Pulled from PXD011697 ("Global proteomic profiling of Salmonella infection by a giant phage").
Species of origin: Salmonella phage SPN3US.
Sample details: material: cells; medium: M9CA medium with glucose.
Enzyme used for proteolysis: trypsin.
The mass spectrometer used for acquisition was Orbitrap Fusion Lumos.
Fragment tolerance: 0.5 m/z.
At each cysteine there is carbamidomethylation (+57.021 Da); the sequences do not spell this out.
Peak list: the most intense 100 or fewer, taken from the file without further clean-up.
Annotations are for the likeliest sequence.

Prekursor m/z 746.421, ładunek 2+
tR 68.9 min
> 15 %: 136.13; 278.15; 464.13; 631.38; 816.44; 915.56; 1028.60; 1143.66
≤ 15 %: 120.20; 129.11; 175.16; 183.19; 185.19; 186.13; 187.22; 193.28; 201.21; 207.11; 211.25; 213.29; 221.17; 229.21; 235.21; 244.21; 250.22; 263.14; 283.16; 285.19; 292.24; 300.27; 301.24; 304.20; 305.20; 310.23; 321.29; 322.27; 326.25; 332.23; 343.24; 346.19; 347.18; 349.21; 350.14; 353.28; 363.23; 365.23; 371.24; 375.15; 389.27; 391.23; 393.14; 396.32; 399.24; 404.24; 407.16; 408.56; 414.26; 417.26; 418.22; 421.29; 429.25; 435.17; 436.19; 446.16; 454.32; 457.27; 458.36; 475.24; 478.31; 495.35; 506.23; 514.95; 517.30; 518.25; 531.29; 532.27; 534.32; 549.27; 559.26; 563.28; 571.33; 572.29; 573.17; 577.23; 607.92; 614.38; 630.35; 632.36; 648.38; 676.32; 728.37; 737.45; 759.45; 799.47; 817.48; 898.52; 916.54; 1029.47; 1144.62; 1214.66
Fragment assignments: [(175.16, "y1"), (322.27, "y2"), (421.29, "y3"), (534.32, "y4"), (631.38, "y5"), (759.45, "y6"), (816.44, "y7"), (915.56, "y8"), (1028.60, "y9"), (1143.66, "y10"), (1214.66, "y11"), (278.15, "b3"), (349.21, "b4"), (464.13, "b5"), (577.23, "b6"), (676.32, "b7"), (304.20, "y2-H2O"), (305.20, "y2-NH3"), (404.24, "y3-NH3"), (517.30, "y4-NH3"), (614.38, "y5-NH3"), (799.47, "y7-NH3"), (898.52, "y8-NH3"), (446.16, "b5-H2O"), (559.26, "b6-H2O"), (436.19, "a5"), (549.27, "a6"), (120.20, "Imm-F"), (136.13, "Imm-Y"), (632.36, "y5 iso1"), (817.48, "y7 iso1"), (916.54, "y8 iso1"), (1029.47, "y9 iso1"), (1144.62, "y10 iso1")]
Proposed sequence: GGYADLVGKPLVFR, 99%
PTMs: none; Molecular formula: C70H110N18O18; Bond coverage: 11 of 13; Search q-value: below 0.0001; Source protein: Putative DNA-directed RNA polymerase beta' subunit (SPN3US_0035, G5DEC8); Location: 318-331; Observed mass: 1490.827 Da; Order not fixed by the main ion series: G1-Y3